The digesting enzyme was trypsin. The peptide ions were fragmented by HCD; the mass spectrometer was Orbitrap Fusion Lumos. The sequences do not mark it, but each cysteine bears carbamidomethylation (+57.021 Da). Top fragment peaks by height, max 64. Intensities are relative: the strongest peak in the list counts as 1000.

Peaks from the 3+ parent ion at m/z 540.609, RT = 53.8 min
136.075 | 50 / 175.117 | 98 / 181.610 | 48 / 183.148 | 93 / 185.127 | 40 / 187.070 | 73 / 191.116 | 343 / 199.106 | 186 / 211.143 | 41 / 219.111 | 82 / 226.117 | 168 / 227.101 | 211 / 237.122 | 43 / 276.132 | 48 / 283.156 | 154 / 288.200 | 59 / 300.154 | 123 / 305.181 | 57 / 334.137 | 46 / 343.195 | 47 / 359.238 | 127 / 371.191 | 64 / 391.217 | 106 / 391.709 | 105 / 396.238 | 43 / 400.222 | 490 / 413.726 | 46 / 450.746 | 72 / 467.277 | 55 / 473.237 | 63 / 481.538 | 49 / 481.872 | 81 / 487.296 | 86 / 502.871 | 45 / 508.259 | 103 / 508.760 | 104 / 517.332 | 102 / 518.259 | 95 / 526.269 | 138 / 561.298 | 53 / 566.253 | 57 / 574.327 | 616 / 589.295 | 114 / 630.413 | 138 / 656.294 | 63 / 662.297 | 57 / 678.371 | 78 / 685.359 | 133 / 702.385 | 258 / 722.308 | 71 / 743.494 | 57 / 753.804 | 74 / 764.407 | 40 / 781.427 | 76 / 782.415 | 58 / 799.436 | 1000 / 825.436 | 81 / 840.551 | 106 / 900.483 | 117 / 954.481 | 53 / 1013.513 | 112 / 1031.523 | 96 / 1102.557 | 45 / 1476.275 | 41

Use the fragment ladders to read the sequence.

From precursor m/z 540.609 and charge 3+, the neutral mass comes to 1618.805 Da.

y series (read from the C-terminus; start 19.018, water plus a proton):
y1 175.117: +156.099 = R
y2 288.200: +113.083 = L/I
y3 359.238: +71.038 = A
y4 487.296: +128.058 = Q
y5 574.327: +87.031 = S
y6 702.385: +128.058 = Q
y7 799.436: +97.051 = P
y8 900.483: +101.047 = T
y9 1031.523: +131.040 = M
y10 1102.557: +71.034 = A
Spacing between the final y ion and MH+: 517.26 = a gap, not read here

b series | from N-terminus | start H+ (1.007):
b2 219.111: +218.104 = a mass that would fit A + F
b3 276.132: +57.021 = G
b5 518.259: +242.127 = a mass that would fit E + L/I, or K + N
b6 589.295: +71.036 = A

From these steps alone: <218.104>G<242.127>AMTPQSQALR. I and L are not distinguished.

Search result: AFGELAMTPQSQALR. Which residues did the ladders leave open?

AF weighs 218.106, for the gap of 218.104.
EL weighs 242.127, for the gap of 242.127.
Whole peptide: calculated 1618.814 Da, measured 1618.805.

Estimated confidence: confident
Peak labels: y7 799.44, y5 574.33, y7(2+) 400.22, a2 191.12, y6 702.39, int(TP) 199.11, int(PQ) 226.12, y6-NH3 685.36, y3 359.24, int(GEL) 300.15, y8 900.48, b6 589.30, y9-H2O 1013.51, y7-H2O(2+) 391.22, y7-NH3(2+) 391.71, y1 175.12, y9 1031.52, b5 518.26, y4 487.30, b2 219.11, y7-H2O 781.43, int(GE) 187.07, y8(2+) 450.75, int(GELA) 371.19, y2 288.20, y7-NH3 782.42, a6 561.30, b3 276.13, int(FGE) 334.14, y10 1102.56, int(LA) 185.13